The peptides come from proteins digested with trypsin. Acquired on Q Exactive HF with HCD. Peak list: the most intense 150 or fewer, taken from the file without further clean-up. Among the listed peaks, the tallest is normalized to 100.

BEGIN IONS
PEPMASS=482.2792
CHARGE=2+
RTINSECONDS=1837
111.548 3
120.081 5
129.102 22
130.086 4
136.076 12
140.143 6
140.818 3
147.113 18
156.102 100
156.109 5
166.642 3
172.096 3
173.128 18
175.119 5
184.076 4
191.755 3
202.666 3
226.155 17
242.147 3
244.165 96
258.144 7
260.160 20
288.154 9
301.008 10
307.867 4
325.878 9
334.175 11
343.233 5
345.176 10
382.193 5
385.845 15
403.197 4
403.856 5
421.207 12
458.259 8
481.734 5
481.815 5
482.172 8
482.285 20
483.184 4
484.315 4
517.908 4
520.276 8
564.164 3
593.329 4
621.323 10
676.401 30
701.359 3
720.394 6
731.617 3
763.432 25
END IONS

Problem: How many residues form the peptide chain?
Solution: Residue count: 8.

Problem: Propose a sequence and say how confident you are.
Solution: K[+72.0211]SGLYVPK
Posterior probability: 90%

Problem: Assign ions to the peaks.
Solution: 147.113 = y1+; 244.165 = y2+; 343.233 = y3+; 676.401 = y6+; 763.432 = y7+; 288.154 = b2+; 345.176 = b3+; 458.259 = b4+; 621.323 = b5+; 720.394 = b6+; 129.102 = y1-H2O+; 130.086 = y1-NH3+; 226.155 = y2-H2O+; 173.128 = a1+; 260.160 = a2+; 593.329 = a5+; 258.144 = int(SGL); 334.175 = int(GLY); 421.207 = int(SGLY); 136.076 = Y immonium

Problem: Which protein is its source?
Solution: Protein yellow (LOC127751970, A0A9C6XV56, Frankliniella occidentalis), residues 51 to 58; the same sequence is also encoded elsewhere (other genes: 1).

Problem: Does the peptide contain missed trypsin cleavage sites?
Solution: No.

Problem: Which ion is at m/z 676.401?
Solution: For m/z 676.401, the assignment is y6+: the last 6 residues (GLYVPK), charge 1+.